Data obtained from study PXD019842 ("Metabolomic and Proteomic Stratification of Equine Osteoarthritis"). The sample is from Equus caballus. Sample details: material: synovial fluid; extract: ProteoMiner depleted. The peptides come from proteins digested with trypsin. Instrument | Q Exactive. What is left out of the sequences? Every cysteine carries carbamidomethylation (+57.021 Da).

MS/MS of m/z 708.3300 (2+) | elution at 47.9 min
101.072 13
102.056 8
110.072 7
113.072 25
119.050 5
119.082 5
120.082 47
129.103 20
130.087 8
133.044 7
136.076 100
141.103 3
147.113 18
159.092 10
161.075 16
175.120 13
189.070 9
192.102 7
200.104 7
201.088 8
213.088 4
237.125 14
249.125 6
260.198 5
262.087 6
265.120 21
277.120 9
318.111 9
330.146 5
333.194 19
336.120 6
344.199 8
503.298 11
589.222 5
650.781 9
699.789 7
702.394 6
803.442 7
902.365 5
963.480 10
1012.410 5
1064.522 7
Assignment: GMYTCTAQGIWK
Probability correct: 99%
PTMs: only the fixed ones
Formula: C62H94N16O18S2
Calculated monoisotopic mass: 1414.6373 Da
Mass error: +5.7 ppm
Protein match: Complement C1r subcomponent (C1R, F6Z5L1)
Organism: Equus caballus
Observed mass: 1414.645 Da
Peak annotations:
136.076  imm(Y)
265.120  int YT
129.103  y1-H2O
333.194  y2
147.113  y1
161.075  a2
237.125  int YT-CO
101.072  imm(Q)
503.298  y4
963.480  y8
159.092  imm(W)
189.070  b2
130.087  y1-NH3
803.442  y7
133.044  imm(C(cam))
1064.522  y9
200.104  int AQ
262.087  int TC
702.394  y6